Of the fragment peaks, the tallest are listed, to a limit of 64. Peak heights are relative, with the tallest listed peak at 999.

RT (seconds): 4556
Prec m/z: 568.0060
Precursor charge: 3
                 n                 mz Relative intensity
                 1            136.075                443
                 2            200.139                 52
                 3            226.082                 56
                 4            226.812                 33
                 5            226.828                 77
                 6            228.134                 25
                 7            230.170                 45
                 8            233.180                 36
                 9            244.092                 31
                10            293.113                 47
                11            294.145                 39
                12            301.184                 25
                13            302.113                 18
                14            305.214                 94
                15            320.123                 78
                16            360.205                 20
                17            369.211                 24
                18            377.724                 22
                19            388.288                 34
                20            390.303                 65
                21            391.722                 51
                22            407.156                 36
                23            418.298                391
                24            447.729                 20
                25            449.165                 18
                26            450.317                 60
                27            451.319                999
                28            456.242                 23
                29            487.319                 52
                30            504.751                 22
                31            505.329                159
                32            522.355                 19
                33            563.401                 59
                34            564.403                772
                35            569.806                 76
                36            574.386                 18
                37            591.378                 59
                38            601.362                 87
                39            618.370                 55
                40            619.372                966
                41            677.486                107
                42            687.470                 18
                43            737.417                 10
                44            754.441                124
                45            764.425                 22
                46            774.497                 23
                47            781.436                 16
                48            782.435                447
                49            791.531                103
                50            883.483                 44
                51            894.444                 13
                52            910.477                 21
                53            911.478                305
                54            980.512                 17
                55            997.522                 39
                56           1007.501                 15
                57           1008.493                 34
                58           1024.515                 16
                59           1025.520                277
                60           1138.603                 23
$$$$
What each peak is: 451.319 y1 | 619.372 b3 | 564.403 y2 | 782.435 b4 | 136.075 imm Y | 418.298 b1 | 911.478 b5 | 1025.520 b6 | 505.329 b2 | 754.441 a4 | 677.486 y3 | 791.531 y4 | 305.214 whole tag | 601.362 b3-H2O | 390.303 a1 | 591.378 a3 | 226.082 internal-EN-H2O | 487.319 b2-H2O | 200.139 internal-NL-CO | 293.113 internal-YE | 883.483 a5 | 997.522 a6 | 407.156 internal-NYE | 1008.493 b6-NH3 | 244.092 internal-EN | 228.134 internal-NL | 1138.603 b7 | 774.497 y4-NH3 | 764.425 b4-H2O | 1007.501 b6-H2O | 894.444 b5-NH3
Interpretation: (tmtpro)-ISNYENLLK(tmtpro)
Reliability: almost certain, 99%
Competing matches: none in contention
Chemical formula: C65[13C]14H130N14[15N]4O22; Monoisotopic mass: 1700.9958 Da; Intensity explained: 86%; Backbone bonds with an ion: 8 of 8; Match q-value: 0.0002; From protein: Energy-dependent translational throttle protein EttA (ettA, Q6MNC7); Location: 295-303; Species: Bdellovibrio bacteriovorus; Observed mass: 1700.996 Da

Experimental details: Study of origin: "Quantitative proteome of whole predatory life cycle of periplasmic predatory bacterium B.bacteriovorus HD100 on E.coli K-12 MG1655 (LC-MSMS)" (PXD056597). Source species: Bdellovibrio bacteriovorus HD100. Cell pellets boiled in SDS/DTT, SP3 cleanup, trypsin digestion, TMTpro 18-plex labelling with pooled reference, high-pH reversed-phase prefractionation into 9 pools, nano-LC C18 DDA on Orbitrap with HCD. Recorded for this sample: strain: HD100 and K-12 MG1655; material: cell pellet; genotype: wild type; medium: Ca/HEPES buffer. The sample was digested using trypsin. Mass spectrometer used: Orbitrap Fusion Lumos.